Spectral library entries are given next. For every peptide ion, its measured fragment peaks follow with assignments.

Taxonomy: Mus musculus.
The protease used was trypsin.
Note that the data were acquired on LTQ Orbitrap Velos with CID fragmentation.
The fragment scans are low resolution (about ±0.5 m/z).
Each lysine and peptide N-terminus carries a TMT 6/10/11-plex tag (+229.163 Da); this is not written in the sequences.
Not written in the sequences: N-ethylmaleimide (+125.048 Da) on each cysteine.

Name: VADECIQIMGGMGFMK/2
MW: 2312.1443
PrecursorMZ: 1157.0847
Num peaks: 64
376.29 19 y1
473.39 38
474.44 13
507.52 14
515.36 71 b3
516.34 26 b3 iso1
644.40 29 b4
645.32 20
711.31 38 y4
712.47 14 y4 iso1
872.41 45 b5
873.35 30 b5 iso1
899.46 28 y6
900.44 21
956.45 89 y7
957.47 79
958.54 23
985.41 42 b6
986.51 38
1016.05 19
1069.07 13
1087.49 100 y8
1088.51 86 y8 iso1
1089.42 26
1090.52 13
1113.52 79 b7
1114.45 60 b7 iso1
1148.60 28
1198.56 12
1200.61 37 y9
1201.60 39
1226.56 71 b8
1227.53 85
1228.60 21
1311.69 16 y10-NH3
1312.55 13 y10-NH3 iso1
1328.57 50 y10
1329.57 53
1330.58 24
1357.70 30 b9
1358.63 63
1359.63 17
1415.59 13
1431.68 16
1432.64 29
1441.66 20 y11
1442.78 22 y11 iso1
1472.57 22
1602.61 16 b12
1603.61 20 b12 iso1
1669.72 13 y12
1670.79 25
1781.74 15 y13-NH3
1798.77 25 y13
1799.75 81
1800.83 24
1801.77 18
1807.77 12
1840.72 13
1841.78 39
1914.73 28
1938.63 18
1985.73 21
1986.72 16
Probability correct: 99%

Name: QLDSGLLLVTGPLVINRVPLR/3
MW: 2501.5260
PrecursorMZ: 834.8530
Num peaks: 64
376.36 6
535.44 7
586.38 32 b3
617.79 9 y11 2+
728.88 7
767.49 8
773.89 10 y14 2+
787.47 7
788.49 7
789.51 6
795.63 10
803.11 8
807.81 8
813.67 8
814.61 7
820.53 18
821.28 7
823.13 12
825.27 6
829.31 10
843.41 11 b6
844.52 9
850.57 12 y7-NH3
885.67 7
886.78 6
910.78 8
916.09 10 y17 2+
942.76 12
944.71 6
949.25 11
956.47 19 b7
957.47 13 b7 iso1
959.45 100 y18 2+
960.49 9
961.22 6
975.62 7
988.61 7
1007.55 6
1008.77 6
1010.34 17 b17 2+
1017.14 14
1021.87 8
1059.39 6
1060.23 8
1061.47 9
1069.56 7 b8
1070.74 6
1073.41 43 y20 2+
1074.24 15
1080.21 6
1116.56 7
1137.49 13
1159.75 9 y10-NH3
1160.70 8 y10-NH3 iso1
1164.56 12 b20 2+
1165.26 32
1166.46 7
1168.75 6 b9
1173.39 38
1174.32 51
1175.22 22
1217.69 6
1317.73 8 y12-NH3
1318.83 7 y12-NH3 iso1
Probability correct: 99%

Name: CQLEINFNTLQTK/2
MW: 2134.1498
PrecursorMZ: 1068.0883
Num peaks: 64
376.42 11 y1
448.26 21
458.19 12 b1
477.38 14 y2
478.43 13
586.30 16 b2
587.20 26
588.46 11
605.44 13 y3
606.49 12
620.39 29
621.33 54
671.40 11 a3
692.41 17
699.34 12 b3
771.49 42
819.50 23 y5
820.56 12 y5 iso1
828.38 49 b4
829.39 35
933.59 20 y6
934.58 20
939.44 15
941.47 33 b5
942.52 28
988.92 11
1004.11 11
1028.79 13
1036.98 20
1038.26 14
1040.49 53
1041.61 20
1046.31 53
1047.05 100
1048.02 14
1051.04 31
1055.38 16 b6
1056.35 12 b6 iso1
1059.86 55 parent-NH3 2+
1060.71 12
1080.59 15 y7
1081.61 12 y7 iso1
1112.42 12
1165.38 11
1192.86 12
1194.66 42 y8
1195.62 42
1202.58 12 b7
1203.52 17
1224.01 12
1307.75 26 y9
1308.63 40
1317.63 16
1418.62 14
1436.66 21 y10
1437.72 25
1531.67 21
1549.78 15 y11
1550.84 15 y11 iso1
1659.72 24
1977.90 11
1978.94 20
1979.85 13
1981.90 17
Probability correct: 99%

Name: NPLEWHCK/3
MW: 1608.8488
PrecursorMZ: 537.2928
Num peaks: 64
159.03 3 imm. W
222.10 3
230.16 6
296.14 3
324.13 9
344.21 11 b1
371.27 41 y3 2+
376.27 19 y1
377.30 3 y1 iso1
439.25 3
446.73 5
455.63 23
456.27 3
464.31 60 y4 2+
467.27 4
480.59 4
481.21 3
488.31 6
489.82 32
492.04 3
494.33 3
500.36 4
503.83 23 b6 2+
509.23 9
511.54 7
513.22 4
514.98 4
516.00 5
519.35 11
520.23 6
522.35 5
523.19 4
525.44 6
526.54 5
528.31 19
528.93 11 y5 2+
529.97 3
531.33 14 parent-H2O 3+
554.34 9 b3
560.23 4
561.38 3
588.39 5
603.49 8
604.32 100 y2
605.25 13 y2 iso1
606.23 3
617.86 11 b7 2+
626.87 9
633.78 6 y7 2+
655.47 4
682.36 5
683.35 83 b4
684.30 10 b4 iso1
690.89 3
707.68 3
726.60 8
727.52 10
728.36 7
741.34 26 y3
742.40 4 y3 iso1
841.41 3
869.45 35 b5
870.44 5 b5 iso1
927.46 4 y4
Probability correct: 99%